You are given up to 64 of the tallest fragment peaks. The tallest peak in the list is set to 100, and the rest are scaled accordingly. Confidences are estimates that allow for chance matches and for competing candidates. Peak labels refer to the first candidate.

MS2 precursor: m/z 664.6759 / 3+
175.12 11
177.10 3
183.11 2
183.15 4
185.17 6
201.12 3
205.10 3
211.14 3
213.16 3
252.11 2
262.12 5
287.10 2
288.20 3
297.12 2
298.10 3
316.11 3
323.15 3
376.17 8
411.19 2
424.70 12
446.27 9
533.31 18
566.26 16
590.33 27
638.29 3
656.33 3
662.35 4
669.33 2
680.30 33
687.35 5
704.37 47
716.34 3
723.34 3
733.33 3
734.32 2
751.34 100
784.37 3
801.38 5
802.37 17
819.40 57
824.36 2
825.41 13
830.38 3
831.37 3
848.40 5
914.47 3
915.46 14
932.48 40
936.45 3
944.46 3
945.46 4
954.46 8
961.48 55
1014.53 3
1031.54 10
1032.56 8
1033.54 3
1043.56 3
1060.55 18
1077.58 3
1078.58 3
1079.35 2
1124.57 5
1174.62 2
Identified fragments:
- y1, 175.12
- y2, 288.20
- y4, 446.27
- y5, 533.31
- y6, 590.33
- y7, 704.37
- y8, 819.40
- y9, 932.48
- b3, 316.11
- b5, 566.26
- b6, 680.30
- b7, 751.34
- b7^2+, 376.17
- b8, 848.40
- b8^2+, 424.70
- b9, 961.48
- b10, 1060.55
- y7-NH3, 687.35
- y8-H2O, 801.38
- y8-NH3, 802.37
- y9-H2O, 914.47
- y9-NH3, 915.46
- y10-NH3, 1014.53
- b3-H2O, 298.10
- b4-H2O, 411.19
- b7-H2O, 733.33
- b8-H2O, 830.38
- b8-NH3, 831.37
- a7, 723.34
- a10, 1032.56
- internal SL-H2O, 183.11
- internal PI-CO, 183.15
- internal IV-CO, 185.17
- internal SL, 201.12
- internal PI, 211.14
- internal IV, 213.16
- internal HN, 252.11
- internal DNG, 287.10
- internal HNA, 323.15
Possible identities: {"(ac)-ADSLHNAPIVLDNGSGTIR": 0.99}
Formula: C84H138N26O30
Cleavages seen: 14 of 18
Source protein: Actin-like protein (FUG_LOCUS318386, A0A4E9DK43)
Residues: 2-20
Species: Gibberella zeae
Observed mass: 1991.006 Da
Stretches of unproven order: A1-S3, L4-H5, G16-T17

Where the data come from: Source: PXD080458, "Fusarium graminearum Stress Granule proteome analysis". Sample species: Fusarium graminearum. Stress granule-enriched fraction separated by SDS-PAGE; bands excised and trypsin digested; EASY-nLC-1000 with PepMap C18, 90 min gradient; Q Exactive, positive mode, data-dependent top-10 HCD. Conditions of this sample: extract: stress granule-enriched fraction. For digestion, trypsin was used. Spectrometer: Q Exactive.